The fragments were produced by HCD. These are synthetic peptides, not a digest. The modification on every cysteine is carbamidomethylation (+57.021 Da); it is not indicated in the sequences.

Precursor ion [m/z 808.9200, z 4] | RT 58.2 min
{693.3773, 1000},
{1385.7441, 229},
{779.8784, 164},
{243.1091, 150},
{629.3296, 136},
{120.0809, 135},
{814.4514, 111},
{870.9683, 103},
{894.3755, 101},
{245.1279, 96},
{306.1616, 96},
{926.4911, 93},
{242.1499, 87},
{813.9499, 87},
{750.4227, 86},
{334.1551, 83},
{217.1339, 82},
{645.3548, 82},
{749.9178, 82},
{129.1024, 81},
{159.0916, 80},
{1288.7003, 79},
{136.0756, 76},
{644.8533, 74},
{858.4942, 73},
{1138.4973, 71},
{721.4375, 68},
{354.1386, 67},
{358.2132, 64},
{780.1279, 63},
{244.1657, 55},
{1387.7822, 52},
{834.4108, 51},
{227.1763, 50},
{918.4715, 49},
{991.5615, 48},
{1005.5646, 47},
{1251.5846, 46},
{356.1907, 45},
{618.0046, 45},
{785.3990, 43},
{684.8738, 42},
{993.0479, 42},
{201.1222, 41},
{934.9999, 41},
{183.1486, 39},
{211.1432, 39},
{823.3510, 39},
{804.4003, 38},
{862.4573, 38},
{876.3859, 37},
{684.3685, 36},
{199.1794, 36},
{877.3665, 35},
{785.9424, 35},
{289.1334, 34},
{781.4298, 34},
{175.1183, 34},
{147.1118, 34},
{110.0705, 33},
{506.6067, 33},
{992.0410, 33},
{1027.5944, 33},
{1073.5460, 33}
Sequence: WFMETQAPFILQNGALPPWFHGFITRK (prob. 99%)
Mods: none | Share of listed intensity explained: 75% | Cleavages seen: 15 of 26 | Observed mass: 3231.651 Da
Assignments:
ion	m/z
imm H	110.0705
imm F	120.0809
y1-H2O	129.1024
y1	147.1118
imm W	159.0916
internal LP-CO	183.1486
internal IL-CO	199.1794
internal LP	211.1432
internal PF-CO	217.1339
internal IL	227.1763
internal LQ	242.1499
internal QN	243.1091
internal PF	245.1279
a2	306.1616
b2	334.1551
internal LQN	356.1907
internal PFI	358.2132
y10 2+	644.8533
y10 2+ iso1	645.3548
y11-H2O 2+	684.3685
y11-NH3 2+	684.8738
y11 2+	693.3773
y6	721.4375
y12 2+	749.9178
y12 2+ iso1	750.4227
y14 2+	813.9499
y14 2+ iso1	814.4514
b6	823.3510
y7	858.4942
y15-NH3 2+	862.4573
y15 2+	870.9683
b7-NH3	877.3665
b7	894.3755
y16-NH3 2+	926.4911
y16 2+	934.9999
y8	1005.5646
b9	1138.4973
b10	1251.5846
y10	1288.7003
y11	1385.7441